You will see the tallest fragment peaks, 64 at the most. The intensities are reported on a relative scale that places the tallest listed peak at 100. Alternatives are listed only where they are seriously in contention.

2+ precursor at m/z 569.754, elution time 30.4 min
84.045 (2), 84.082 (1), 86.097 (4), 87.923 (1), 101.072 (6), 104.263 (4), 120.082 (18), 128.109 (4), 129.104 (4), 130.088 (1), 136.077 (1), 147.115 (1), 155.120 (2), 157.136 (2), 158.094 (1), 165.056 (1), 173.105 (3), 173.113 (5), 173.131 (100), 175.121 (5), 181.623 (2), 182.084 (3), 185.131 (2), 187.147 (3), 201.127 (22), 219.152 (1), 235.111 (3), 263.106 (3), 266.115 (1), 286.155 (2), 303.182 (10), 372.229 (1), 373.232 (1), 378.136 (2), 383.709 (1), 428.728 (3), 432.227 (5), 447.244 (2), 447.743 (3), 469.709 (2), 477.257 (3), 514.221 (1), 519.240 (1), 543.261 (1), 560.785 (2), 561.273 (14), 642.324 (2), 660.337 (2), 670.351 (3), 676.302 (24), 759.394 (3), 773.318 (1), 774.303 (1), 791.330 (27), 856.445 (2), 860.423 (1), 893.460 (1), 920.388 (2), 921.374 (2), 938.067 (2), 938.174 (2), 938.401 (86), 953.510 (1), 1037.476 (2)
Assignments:
175.12  y1 +R
303.18  y2 +Q
432.23  y3 +E
561.27  y4 +E
676.30  y5 +D
791.33  y6 +N[+0.9840]
938.40  y7 +F
469.71  y7++
1037.48  y8 +V
519.24  y8++
201.13  b2 +TV
158.09  y1-NH3
286.16  y2-NH3
543.26  y4-H2O
773.32  y6-H2O
774.30  y6-NH3
920.39  y7-H2O
921.37  y7-NH3
173.13  a2
235.11  internal FN[+0.9840]-CO
263.11  internal FN[+0.9840]
378.14  internal FN[+0.9840]D
84.05  immonium E-H2O
101.07  immonium Q
120.08  immonium F
Leading candidate: TVFN[+0.9840]DEEQR, 99%
PTMs: deamidation on N4
Molecular formula: C47H71N13O20
Share of listed intensity explained: 80%
Residues whose order the peaks leave open: none

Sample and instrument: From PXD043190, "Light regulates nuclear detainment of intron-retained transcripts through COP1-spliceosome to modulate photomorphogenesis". Sample species: Arabidopsis thaliana. The sample: genotype: DCS1 overexpression (YFP tag); treatment: immunoprecipitation bait DCS1 (YFP tag). enzyme=trypsin. Data were collected with HCD fragmentation on Orbitrap Fusion.